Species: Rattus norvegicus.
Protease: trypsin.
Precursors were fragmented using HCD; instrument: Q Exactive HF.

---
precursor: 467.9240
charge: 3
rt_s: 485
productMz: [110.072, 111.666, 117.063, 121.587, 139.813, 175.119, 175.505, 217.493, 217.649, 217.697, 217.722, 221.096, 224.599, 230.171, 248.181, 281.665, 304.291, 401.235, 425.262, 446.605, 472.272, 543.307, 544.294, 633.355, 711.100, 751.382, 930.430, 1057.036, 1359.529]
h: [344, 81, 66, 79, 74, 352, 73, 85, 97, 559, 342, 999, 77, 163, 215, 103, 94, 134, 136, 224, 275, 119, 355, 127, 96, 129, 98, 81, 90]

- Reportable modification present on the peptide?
  Yes, specifically a TMT 6/10/11-plex tag on the N-terminus.

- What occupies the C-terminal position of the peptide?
  Residue: arginine (R).

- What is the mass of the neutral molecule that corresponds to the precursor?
  1400.750 Da, where the mass equals 3 times (m/z − 1.00728).

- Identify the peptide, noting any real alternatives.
  (tmt)-GQEPQAHIHR
Match confidence: confident, 99%
Next best: none close

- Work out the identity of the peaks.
    110.072 immonium H
  175.119 y1
  230.171 intact tag
  281.665 y4(2+)
  425.262 y3
  544.294 b3
  633.355 y5